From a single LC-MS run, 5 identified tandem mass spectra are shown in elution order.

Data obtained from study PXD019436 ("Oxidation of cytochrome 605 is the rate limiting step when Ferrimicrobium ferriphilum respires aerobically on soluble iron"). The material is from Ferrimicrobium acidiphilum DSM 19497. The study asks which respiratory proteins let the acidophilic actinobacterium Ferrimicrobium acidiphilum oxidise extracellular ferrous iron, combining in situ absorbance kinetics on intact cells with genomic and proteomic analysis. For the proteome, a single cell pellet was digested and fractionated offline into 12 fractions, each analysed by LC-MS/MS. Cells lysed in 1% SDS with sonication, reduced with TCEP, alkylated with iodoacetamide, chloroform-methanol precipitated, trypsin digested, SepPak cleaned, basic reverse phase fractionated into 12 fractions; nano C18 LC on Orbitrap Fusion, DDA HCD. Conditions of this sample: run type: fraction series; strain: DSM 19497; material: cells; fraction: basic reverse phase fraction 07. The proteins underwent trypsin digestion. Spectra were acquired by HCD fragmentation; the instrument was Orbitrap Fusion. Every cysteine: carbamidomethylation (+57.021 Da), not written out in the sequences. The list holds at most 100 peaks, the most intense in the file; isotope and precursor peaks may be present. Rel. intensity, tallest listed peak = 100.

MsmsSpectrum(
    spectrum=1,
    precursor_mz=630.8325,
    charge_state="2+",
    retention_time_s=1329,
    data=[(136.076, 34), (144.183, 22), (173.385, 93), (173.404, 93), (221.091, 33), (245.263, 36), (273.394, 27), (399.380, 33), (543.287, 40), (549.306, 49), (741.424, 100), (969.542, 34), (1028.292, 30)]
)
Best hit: YGADIVVHSATK
Confidence: 0.90
Backbone bonds with an ion: 4 of 11; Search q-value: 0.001; Source protein: Methionine gamma-lyase (mdeA, A0A0D8FTR6); Protein positions: 197-208; Observed mass: 1259.650 Da
Interpreted peaks: 543.29 is y5, 741.42 is y7, 969.54 is y9, 221.09 is b2, 136.08 is immonium Y

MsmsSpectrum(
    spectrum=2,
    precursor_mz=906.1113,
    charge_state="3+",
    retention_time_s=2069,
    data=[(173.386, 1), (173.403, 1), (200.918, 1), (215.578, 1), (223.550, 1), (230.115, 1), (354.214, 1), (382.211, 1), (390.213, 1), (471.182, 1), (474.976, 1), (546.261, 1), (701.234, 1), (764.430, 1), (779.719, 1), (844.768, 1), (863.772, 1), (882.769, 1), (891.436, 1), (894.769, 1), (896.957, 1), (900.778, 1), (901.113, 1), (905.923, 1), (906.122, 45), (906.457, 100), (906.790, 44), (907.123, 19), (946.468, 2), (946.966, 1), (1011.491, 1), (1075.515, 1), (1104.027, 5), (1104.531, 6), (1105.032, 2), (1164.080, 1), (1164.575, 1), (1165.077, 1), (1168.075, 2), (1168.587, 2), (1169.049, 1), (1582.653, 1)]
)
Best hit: AGGPVKGEEPYAQLIDDVTRDDQSR
Confidence: 0.90
Backbone bonds with an ion: 6 of 24; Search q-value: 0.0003; Source protein: Glucose-6-phosphate 1-dehydrogenase (zwf1, A0A0D8FXE6); Protein positions: 384-408; Observed mass: 2715.312 Da
Interpreted peaks: 390.21 is y3, 546.26 is y9^2+, 946.47 is y16^2+, 1075.52 is y18^2+, 1104.03 is y19^2+, 1168.08 is y20^2+, 382.21 is b5, 1164.08 is b22^2+, 354.21 is a5, 906.12 is prec^3+, 906.46 is prec^3+ isotope, 906.79 is prec^3+ 2nd isotope, 907.12 is prec^3+ 3rd isotope, 946.97 is y16^2+ isotope, 1104.53 is y19^2+ isotope, 1105.03 is y19^2+ 2nd isotope, 1164.58 is b22^2+ isotope, 1165.08 is b22^2+ 2nd isotope, 1168.59 is y20^2+ isotope

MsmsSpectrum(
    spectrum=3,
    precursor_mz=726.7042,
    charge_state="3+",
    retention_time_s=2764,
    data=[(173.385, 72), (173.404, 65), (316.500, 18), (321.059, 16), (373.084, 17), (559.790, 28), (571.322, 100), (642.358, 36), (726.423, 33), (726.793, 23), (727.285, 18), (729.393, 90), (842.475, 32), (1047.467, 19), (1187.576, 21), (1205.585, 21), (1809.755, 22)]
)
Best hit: MVITATQMLESMISAPTPTR
Confidence: 0.90
Backbone bonds with an ion: 5 of 19; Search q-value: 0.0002; Source protein: Pyruvate kinase (pyk, A0A0D8FYA1); Protein positions: 276-295; Observed mass: 2177.091 Da
Interpreted peaks: 571.32 is y5, 642.36 is y6, 729.39 is y7, 842.48 is y8, 1205.59 is b11, 1187.58 is b11-H2O

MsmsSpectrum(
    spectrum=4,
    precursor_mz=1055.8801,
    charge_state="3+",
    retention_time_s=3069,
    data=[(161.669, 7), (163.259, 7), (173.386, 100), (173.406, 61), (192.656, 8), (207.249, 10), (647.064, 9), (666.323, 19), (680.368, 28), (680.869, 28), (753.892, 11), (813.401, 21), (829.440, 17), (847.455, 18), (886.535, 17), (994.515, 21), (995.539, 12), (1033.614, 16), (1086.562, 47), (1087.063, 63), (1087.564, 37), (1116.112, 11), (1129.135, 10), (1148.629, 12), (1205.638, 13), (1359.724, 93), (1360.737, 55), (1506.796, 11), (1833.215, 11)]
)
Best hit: VLFTGDTLFPGGPGATQFPGGDFPTIISSLR
Confidence: 0.90
Backbone bonds with an ion: 8 of 30; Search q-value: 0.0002; Source protein: Putative metallo-hydrolase (FEAC_01170, A0A0D8FY33); Protein positions: 134-164; Observed mass: 3164.618 Da
Interpreted peaks: 886.54 is y8, 1033.61 is y9, 1148.63 is y10, 1359.72 is y13, 680.37 is y13^2+, 1506.80 is y14, 753.89 is y14^2+, 1086.56 is y22^2+, 847.46 is b8, 994.52 is b9, 1205.64 is b12, 829.44 is b8-H2O, 680.87 is y13^2+ isotope, 1087.06 is y22^2+ isotope, 1087.56 is y22^2+ 2nd isotope, 1360.74 is y13 isotope

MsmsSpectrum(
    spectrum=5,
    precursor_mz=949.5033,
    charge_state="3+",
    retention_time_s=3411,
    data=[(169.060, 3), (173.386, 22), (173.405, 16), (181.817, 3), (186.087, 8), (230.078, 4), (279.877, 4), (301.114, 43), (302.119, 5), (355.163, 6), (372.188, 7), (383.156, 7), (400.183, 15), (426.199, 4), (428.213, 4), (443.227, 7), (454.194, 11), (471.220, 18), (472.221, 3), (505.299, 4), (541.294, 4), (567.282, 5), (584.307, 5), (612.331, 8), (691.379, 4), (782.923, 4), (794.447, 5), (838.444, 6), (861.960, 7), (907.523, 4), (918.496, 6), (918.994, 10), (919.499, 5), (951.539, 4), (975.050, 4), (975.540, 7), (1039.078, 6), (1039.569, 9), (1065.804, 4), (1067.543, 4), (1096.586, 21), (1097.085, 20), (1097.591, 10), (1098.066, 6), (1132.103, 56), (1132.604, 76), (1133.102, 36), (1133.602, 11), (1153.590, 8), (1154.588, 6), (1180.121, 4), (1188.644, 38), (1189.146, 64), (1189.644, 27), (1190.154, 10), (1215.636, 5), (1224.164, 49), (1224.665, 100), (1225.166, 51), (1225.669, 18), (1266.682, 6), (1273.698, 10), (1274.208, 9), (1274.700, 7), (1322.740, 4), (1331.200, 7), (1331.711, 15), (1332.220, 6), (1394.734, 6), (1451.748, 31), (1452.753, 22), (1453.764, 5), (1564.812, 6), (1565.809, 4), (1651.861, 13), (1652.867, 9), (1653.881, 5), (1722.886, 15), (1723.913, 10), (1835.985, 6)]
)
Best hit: ANDVAIADQLLASIGQISDIFWETKK
Confidence: 0.98
Backbone bonds with an ion: 20 of 25; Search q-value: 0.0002; Source protein: Superoxide dismutase [Ni] (sodN, A0A0D8FWJ3); Protein positions: 178-203; Observed mass: 2845.488 Da
Interpreted peaks: 505.30 is y4, 691.38 is y5, 838.44 is y6, 951.54 is y7, 1153.59 is y9, 1266.68 is y10, 1394.73 is y11, 1451.75 is y12, 782.92 is y13^2+, 1651.86 is y14, 1722.89 is y15, 861.96 is y15^2+, 1835.99 is y16, 918.50 is y16^2+, 975.05 is y17^2+, 1039.08 is y18^2+, 1096.59 is y19^2+, 1132.10 is y20^2+, 1188.64 is y21^2+, 1224.16 is y22^2+, 1273.70 is y23^2+, 1331.20 is y24^2+, 186.09 is b2, 301.11 is b3, 400.18 is b4, 471.22 is b5, 584.31 is b6, 1180.12 is y21-NH3^2+, 1215.64 is y22-NH3^2+, 169.06 is b2-NH3, 383.16 is b4-NH3, 454.19 is b5-NH3, 567.28 is b6-NH3, 372.19 is a4, 443.23 is a5, 230.08 is internal-ND, 428.21 is internal-IADQ, 302.12 is b3 isotope, 472.22 is b5 isotope, 918.99 is y16^2+ isotope, 919.50 is y16^2+ 2nd isotope, 1097.09 is y19^2+ isotope, 1097.59 is y19^2+ 2nd isotope, 1132.60 is y20^2+ isotope, 1133.10 is y20^2+ 2nd isotope, 1133.60 is y20^2+ 3rd isotope, 1154.59 is y9 isotope, 1189.15 is y21^2+ isotope, 1189.64 is y21^2+ 2nd isotope, 1190.15 is y21^2+ 3rd isotope, 1224.67 is y22^2+ isotope, 1225.17 is y22^2+ 2nd isotope, 1225.67 is y22^2+ 3rd isotope, 1274.21 is y23^2+ isotope, 1274.70 is y23^2+ 2nd isotope, 1331.71 is y24^2+ isotope, 1332.22 is y24^2+ 2nd isotope, 1452.75 is y12 isotope, 1453.76 is y12 2nd isotope, 1652.87 is y14 isotope, 1653.88 is y14 2nd isotope